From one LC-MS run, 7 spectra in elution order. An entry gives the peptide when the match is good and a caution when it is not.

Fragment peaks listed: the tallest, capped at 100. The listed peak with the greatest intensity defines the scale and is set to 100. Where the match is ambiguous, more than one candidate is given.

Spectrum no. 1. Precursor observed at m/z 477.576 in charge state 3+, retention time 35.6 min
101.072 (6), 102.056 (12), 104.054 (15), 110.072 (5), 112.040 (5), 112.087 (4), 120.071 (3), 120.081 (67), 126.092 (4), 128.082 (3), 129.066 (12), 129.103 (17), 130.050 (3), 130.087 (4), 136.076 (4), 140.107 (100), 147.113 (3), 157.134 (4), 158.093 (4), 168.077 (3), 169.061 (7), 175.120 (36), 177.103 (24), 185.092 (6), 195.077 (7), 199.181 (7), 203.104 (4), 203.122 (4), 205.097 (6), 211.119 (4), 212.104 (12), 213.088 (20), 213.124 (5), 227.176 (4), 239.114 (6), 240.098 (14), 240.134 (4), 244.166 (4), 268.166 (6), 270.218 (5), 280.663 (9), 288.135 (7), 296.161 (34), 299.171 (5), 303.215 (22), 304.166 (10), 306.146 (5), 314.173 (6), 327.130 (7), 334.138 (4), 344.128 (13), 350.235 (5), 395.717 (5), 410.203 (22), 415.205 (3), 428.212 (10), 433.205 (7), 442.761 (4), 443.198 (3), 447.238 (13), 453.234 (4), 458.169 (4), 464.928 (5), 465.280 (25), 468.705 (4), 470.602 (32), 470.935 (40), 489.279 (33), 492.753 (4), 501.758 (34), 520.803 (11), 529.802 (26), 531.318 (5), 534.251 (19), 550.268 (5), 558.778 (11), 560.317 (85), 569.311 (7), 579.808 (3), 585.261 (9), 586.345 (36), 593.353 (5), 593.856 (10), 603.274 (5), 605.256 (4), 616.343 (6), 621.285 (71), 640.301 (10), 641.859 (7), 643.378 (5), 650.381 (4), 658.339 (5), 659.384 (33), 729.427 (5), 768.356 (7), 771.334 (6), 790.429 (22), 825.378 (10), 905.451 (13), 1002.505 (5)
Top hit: EK[+56.0262]NPDMVAGEKR as its M+1 isotope
Est. probability: 0.90
PTMs: propionylation on K2 | Molecular formula: C59H100N18O21S | Theoretical neutral mass: 1428.7031 Da
Assignments:
ion	m/z
a(1)	102.056
imm(M)	104.054
imm(R-17)	112.087
y(1)-17	158.093
y(1)	175.120
y(5)^2+	280.663
b(2)-18	296.161
y(2)	303.215
b(2)	314.173
int. NPD	327.130
int. PDM	344.128
y(7)^2+	395.717
b(3)-18	410.203
b(3)	428.212
int. PDMV	443.198
y(8)^2+	453.234
int. NPDM	458.169
y(4)	489.279
y(9)-18^2+	492.753
y(9)^2+	501.758
y(10)-17^2+	550.268
y(10)^2+	558.778
y(5)	560.317
b(5)	640.301
y(6)	659.384
b(6)	771.334
y(7)	790.429
y(8)	905.451
y(9)	1002.505

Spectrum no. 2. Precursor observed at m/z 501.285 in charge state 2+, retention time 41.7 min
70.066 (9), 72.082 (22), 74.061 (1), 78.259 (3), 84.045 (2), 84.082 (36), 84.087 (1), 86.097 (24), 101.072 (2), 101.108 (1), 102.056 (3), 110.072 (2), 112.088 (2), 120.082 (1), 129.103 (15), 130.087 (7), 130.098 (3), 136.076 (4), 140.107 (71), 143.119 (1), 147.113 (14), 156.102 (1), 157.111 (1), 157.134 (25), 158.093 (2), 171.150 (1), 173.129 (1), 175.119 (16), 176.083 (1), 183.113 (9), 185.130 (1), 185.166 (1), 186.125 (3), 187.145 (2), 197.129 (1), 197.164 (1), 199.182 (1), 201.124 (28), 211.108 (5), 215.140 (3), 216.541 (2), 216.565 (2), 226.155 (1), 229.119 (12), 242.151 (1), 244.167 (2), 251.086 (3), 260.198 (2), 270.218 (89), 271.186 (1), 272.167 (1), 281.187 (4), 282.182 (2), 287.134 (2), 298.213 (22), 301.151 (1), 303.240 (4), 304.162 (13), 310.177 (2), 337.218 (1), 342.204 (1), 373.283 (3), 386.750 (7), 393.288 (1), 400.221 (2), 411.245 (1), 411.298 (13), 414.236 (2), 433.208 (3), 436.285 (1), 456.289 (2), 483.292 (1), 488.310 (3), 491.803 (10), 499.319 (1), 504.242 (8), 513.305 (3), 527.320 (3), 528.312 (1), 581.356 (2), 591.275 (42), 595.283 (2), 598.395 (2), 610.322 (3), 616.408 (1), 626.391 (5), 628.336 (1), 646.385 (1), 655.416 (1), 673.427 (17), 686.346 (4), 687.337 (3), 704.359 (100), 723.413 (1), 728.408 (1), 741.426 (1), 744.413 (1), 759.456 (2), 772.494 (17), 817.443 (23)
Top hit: K[+56.0262]LLSAEER
Est. probability: 0.85
PTMs: propionylation on K1 | Molecular formula: C43H76N12O15 | Theoretical neutral mass: 1000.5553 Da
Assignments:
ion	m/z
imm(E-18)	84.045
imm(L/I)	86.097
imm(E)	102.056
imm(R-17)	112.088
a(1)	157.134
y(1)-17	158.093
int. LS-28	173.129
y(1)	175.119
int. LS-18	183.113
int. LS	201.124
a(2)	270.218
b(2)-17	281.187
y(2)-17	287.134
b(2)	298.213
y(2)	304.162
b(3)-18	393.288
y(7)-18^2+	400.221
b(3)	411.298
y(3)	433.208
y(4)	504.242
y(5)	591.275
y(6)-18	686.346
y(6)-17	687.337
y(6)	704.359
y(7)	817.443

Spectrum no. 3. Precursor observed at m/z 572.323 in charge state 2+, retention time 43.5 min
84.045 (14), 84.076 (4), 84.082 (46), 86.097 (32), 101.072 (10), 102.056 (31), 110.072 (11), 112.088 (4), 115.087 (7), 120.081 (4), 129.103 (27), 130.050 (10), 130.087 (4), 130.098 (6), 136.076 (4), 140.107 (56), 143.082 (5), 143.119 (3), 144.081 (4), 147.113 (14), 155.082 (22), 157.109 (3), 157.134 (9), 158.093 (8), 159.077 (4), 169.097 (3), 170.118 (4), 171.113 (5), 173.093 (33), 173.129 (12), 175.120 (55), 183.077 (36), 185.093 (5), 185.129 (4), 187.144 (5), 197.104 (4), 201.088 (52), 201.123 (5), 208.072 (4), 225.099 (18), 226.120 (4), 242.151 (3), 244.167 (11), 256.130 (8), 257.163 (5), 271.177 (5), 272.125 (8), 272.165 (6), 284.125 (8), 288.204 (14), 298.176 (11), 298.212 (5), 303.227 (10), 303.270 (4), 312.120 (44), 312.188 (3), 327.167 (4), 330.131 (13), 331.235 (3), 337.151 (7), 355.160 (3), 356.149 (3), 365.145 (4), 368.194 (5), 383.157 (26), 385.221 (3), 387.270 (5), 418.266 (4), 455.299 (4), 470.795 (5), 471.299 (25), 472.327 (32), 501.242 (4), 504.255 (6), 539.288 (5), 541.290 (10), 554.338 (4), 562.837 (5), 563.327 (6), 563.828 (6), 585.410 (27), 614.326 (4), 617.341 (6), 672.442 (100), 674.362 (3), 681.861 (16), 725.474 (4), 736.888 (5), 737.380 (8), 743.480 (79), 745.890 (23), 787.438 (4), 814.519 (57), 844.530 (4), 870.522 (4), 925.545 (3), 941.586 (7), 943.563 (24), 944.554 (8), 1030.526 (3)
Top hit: EAEAASIK[+56.0262]IR
Est. probability: 0.90
PTMs: propionylation on K8 | Molecular formula: C49H86N14O17 | Theoretical neutral mass: 1142.6295 Da
Assignments:
ion	m/z
imm(E-18)	84.045
imm(L/I)	86.097
a(1)	102.056
imm(R-17)	112.088
int. AA-28	115.087
int. AA	143.082
y(1)-18	157.109
y(1)-17	158.093
int. AS	159.077
a(2)	173.093
int. SI-28	173.129
y(1)	175.120
b(2)-18	183.077
b(2)	201.088
int. SI	201.123
y(2)-17	271.177
int. AEA	272.125
y(2)	288.204
int. IK[+56.0262]	298.212
b(3)-18	312.120
b(3)	330.131
b(4)-18	383.157
y(3)-17	455.299
y(3)	472.327
y(4)	585.410
y(5)	672.442
y(6)-18	725.474
y(6)	743.480
y(7)	814.519
y(8)-18	925.545
y(8)	943.563

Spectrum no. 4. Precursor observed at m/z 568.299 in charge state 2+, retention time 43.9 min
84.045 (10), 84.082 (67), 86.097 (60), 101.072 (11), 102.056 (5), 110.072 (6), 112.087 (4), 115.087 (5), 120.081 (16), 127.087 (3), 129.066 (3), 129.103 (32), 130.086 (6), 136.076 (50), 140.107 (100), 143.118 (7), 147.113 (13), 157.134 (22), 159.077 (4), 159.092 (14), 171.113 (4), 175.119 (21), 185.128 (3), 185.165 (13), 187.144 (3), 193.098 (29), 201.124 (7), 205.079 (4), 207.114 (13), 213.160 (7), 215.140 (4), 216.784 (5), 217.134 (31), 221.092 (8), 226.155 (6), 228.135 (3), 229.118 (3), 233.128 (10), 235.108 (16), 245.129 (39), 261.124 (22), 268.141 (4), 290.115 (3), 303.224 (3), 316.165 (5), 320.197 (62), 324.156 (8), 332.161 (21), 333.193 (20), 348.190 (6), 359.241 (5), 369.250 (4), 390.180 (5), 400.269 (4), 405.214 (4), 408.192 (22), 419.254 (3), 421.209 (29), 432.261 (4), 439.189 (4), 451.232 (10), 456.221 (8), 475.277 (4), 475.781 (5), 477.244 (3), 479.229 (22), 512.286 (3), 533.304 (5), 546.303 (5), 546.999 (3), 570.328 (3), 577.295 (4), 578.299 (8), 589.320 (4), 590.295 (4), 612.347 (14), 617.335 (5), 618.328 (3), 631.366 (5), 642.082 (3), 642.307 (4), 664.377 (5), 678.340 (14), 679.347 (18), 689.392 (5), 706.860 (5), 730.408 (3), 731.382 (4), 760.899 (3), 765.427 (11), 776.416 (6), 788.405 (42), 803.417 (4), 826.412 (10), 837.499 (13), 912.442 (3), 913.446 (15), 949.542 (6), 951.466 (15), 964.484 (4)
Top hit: K[+56.0262]YGNANVWK
Est. probability: 0.75
Assignments:
ion	m/z
imm(K-17)	84.082
y(1)-18	129.103
y(1)-17	130.086
imm(Y)	136.076
y(1)	147.113
a(1)	157.134
imm(W)	159.092
y(2)-17	316.165
a(2)	320.197
y(2)	333.193
b(2)	348.190
b(3)	405.214
y(3)	432.261
y(4)	546.303
b(5)	590.295
y(5)	617.335
y(6)	731.382
y(7)	788.405
b(7)	803.417
y(8)	951.466

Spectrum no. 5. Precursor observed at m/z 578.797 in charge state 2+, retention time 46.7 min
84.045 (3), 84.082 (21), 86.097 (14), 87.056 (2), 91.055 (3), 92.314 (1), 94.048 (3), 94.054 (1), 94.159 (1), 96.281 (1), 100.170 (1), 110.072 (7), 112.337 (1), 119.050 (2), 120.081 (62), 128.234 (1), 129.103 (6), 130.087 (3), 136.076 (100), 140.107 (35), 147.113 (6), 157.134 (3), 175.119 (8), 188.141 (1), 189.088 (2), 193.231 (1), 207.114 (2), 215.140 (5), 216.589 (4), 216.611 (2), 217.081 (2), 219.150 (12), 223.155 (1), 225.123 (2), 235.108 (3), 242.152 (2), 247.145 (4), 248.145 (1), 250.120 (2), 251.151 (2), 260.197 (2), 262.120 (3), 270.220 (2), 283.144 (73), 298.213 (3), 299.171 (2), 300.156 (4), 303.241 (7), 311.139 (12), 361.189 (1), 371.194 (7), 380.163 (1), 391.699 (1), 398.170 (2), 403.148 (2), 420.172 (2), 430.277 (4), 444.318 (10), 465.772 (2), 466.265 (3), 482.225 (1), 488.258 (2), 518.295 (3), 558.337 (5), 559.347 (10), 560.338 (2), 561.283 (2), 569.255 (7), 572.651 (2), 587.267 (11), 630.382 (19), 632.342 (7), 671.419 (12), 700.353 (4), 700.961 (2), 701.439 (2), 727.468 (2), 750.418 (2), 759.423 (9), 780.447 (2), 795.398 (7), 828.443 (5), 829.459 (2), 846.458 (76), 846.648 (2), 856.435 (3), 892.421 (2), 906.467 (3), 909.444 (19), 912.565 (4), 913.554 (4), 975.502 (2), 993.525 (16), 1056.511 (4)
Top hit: YFSEADK[+56.0262]IK
Est. probability: 0.90
PTMs: propionylation on K7 | Molecular formula: C54H81N11O17 | Theoretical neutral mass: 1155.5812 Da
Assignments:
ion	m/z
imm(E-18)	84.045
imm(K-17)	84.082
imm(L/I)	86.097
imm(F)	120.081
y(1)-18	129.103
y(1)-17	130.087
imm(Y)	136.076
y(1)	147.113
int. SE-28	189.088
int. FS-28	207.114
int. SE	217.081
int. FS	235.108
y(2)	260.197
int. K[+56.0262]I-28	270.220
a(2)	283.144
int. K[+56.0262]I	298.213
int. DK[+56.0262]	300.156
b(2)	311.139
int. ADK[+56.0262]	371.194
b(3)-18	380.163
b(3)	398.170
int. SEAD	403.148
y(3)	444.318
y(8)-18^2+	488.258
y(4)	559.347
y(5)	630.382
y(6)	759.423
y(7)-18	828.443
y(7)	846.458
y(8)	993.525

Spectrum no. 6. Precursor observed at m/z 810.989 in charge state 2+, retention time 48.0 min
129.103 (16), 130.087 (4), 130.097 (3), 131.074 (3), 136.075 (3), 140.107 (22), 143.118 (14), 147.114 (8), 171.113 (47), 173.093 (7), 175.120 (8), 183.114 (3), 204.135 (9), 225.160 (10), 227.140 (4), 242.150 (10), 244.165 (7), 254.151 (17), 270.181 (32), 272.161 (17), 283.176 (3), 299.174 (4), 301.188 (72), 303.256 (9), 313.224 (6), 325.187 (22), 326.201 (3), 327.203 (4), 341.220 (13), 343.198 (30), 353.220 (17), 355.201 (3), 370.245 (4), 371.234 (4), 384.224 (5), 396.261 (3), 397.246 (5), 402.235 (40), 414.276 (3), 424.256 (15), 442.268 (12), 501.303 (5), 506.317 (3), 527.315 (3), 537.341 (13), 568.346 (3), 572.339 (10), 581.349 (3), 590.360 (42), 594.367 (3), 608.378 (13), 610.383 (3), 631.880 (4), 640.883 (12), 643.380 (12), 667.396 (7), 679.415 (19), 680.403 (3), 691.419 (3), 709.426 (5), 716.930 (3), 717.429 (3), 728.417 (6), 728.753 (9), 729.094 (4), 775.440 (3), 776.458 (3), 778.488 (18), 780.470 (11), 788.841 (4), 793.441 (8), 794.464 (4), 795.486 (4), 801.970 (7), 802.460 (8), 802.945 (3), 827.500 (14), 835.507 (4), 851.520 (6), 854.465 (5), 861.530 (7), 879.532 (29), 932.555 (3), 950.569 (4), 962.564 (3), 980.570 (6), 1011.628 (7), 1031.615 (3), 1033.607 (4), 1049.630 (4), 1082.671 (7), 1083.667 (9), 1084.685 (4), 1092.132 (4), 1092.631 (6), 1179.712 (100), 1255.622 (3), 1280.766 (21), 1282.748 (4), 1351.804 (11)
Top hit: VAVATPAK[+56.0262]K[+56.0262]AAVTPGK
Est. probability: 0.90
PTMs: propionylation on K8 and propionylation on K9 | Molecular formula: C74H129N19O21 | Theoretical neutral mass: 1619.9610 Da
Assignments:
ion	m/z
y(1)-18	129.103
y(1)-17	130.087
a(2)	143.118
y(1)	147.114
b(2)	171.113
int. AT	173.093
y(2)	204.135
int. AVA	242.150
int. VAT-18	254.151
b(3)	270.181
int. VAT	272.161
y(3)-18	283.176
y(3)	301.188
a(4)	313.224
int. K[+56.0262]AA	327.203
b(4)	341.220
int. AVAT	343.198
int. PAK[+56.0262]	353.220
int. VTPG	355.201
y(4)-18	384.224
y(4)	402.235
b(5)-18	424.256
b(5)	442.268
y(5)	501.303
y(9)^2+	506.317
int. PAK[+56.0262]K[+56.0262]	537.341
y(6)	572.339
y(11)-18^2+	581.349
y(11)^2+	590.360
int. PAK[+56.0262]K[+56.0262]A	608.378
b(12)^2+	610.383
y(12)-18^2+	631.880
y(12)^2+	640.883
y(7)	643.380
y(13)-18^2+	667.396
int. PAK[+56.0262]K[+56.0262]AA	679.415
b(14)^2+	709.426
y(14)-18^2+	716.930
y(14)-17^2+	717.429
b(8)-18	776.458
y(8)	827.500
y(9)	1011.628
b(10)-18	1031.615
b(10)	1049.630
y(10)	1082.671
y(10) isotope	1083.667
y(11)	1179.712
y(12)	1280.766
y(13)	1351.804

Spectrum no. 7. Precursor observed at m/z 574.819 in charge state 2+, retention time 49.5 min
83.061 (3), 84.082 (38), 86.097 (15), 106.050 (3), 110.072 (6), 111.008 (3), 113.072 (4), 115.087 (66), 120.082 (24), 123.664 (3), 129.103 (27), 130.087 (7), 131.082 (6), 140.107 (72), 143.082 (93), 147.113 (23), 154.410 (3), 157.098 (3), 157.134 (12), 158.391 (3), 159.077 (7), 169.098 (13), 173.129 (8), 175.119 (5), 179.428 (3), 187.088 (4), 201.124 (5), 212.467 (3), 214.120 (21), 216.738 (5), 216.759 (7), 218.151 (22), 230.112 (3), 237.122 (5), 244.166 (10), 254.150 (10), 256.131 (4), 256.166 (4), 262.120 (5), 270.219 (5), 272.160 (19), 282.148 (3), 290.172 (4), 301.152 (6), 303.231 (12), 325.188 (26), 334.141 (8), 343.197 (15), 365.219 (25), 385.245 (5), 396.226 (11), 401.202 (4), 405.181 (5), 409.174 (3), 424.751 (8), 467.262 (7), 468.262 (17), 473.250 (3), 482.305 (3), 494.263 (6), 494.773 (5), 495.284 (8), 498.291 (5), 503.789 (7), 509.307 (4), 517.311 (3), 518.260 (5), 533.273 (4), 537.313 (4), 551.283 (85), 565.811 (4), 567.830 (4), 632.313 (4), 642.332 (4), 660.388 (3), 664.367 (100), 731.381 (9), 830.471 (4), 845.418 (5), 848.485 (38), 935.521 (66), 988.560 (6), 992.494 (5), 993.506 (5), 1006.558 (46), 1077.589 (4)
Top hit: AAASK[+56.0262]LGEFAK
Est. probability: 0.90
PTMs: propionylation on K5 | Molecular formula: C52H85N13O16 | Theoretical neutral mass: 1147.6237 Da
Assignments:
ion	m/z
imm(K-17)	84.082
imm(L/I)	86.097
a(2)	115.087
imm(F)	120.082
y(1)-18	129.103
y(1)-17	130.087
int. AS-28	131.082
b(2)	143.082
y(1)	147.113
int. AS	159.077
y(2)-17	201.124
b(3)	214.120
y(2)	218.151
int. AAS	230.112
int. SK[+56.0262]-28	244.166
int. SK[+56.0262]-18	254.150
int. SK[+56.0262]	272.160
b(4)	301.152
int. ASK[+56.0262]-18	325.188
int. GEF	334.141
int. ASK[+56.0262]	343.197
y(3)	365.219
int. SK[+56.0262]L	385.245
int. GEFA	405.181
y(7)^2+	424.751
b(5)-18	467.262
y(8)^2+	468.262
y(4)	494.263
y(9)-18^2+	494.773
y(5)-18	533.273
y(5)	551.283
p-18^2+	565.811
y(6)	664.367
y(7)	848.485
y(8)	935.521
y(9)	1006.558
y(10)	1077.589

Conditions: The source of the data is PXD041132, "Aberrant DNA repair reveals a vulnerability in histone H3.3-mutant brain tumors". Source organism: Homo sapiens. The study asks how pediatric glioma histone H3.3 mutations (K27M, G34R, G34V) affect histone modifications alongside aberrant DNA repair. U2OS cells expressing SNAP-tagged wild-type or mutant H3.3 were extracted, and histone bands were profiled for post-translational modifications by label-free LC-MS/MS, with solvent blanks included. Sample details: strain: U2OS; material: cells (histone gel bands from total extract). The proteins had been digested by trypsin. The fragmentation method was HCD, and the measurements were made on Q Exactive HF.